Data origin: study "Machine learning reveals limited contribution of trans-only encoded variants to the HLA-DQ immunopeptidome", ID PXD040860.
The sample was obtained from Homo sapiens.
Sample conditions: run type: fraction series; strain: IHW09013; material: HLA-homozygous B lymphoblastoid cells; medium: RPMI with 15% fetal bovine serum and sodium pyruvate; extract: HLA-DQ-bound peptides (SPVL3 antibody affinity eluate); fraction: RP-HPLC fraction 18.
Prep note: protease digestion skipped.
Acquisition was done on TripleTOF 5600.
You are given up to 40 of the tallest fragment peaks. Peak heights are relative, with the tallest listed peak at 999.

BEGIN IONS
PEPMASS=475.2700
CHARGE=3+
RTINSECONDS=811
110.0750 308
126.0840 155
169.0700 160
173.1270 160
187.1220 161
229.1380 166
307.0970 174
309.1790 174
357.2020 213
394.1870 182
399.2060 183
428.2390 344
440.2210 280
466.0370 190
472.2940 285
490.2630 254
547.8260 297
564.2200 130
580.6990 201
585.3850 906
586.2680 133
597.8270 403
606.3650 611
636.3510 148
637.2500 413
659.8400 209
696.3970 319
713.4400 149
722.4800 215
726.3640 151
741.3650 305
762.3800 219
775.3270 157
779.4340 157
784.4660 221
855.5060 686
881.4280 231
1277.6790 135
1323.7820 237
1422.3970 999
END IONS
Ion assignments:
- y4, 472.2940
- y5, 585.3850
- y6, 713.4400
- y7, 784.4660
- y8, 855.5060
- y8^2+, 428.2390
- y11^2+, 606.3650
- y6-17, 696.3970
- y10-18^2+, 547.8260
- y11-17^2+, 597.8270
Leading candidate: DPVEKAAQLRPIS
Match confidence: 99%
Formula: C62H106N18O20 | Monoisotopic mass: 1422.7831 Da | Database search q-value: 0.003 | Protein's organism: Homo sapiens | Measured neutral mass: 1422.788 Da | Order not shown by the fragments: D1-P2, V3-K5, R10-S13